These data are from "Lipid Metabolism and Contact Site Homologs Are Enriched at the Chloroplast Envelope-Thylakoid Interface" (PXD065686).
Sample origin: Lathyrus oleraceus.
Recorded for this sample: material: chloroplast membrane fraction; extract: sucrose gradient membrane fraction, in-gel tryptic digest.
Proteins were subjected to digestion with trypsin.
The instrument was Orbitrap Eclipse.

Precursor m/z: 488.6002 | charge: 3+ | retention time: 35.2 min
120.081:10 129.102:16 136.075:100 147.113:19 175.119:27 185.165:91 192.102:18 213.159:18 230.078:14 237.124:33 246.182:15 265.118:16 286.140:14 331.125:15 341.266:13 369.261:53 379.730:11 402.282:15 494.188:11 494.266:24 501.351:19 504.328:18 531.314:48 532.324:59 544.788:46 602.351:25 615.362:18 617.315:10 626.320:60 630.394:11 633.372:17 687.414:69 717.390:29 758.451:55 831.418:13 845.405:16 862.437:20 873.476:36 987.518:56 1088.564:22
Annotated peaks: nothing assigned
Potential peptides: no confident match
Measured neutral mass: 1462.779 Da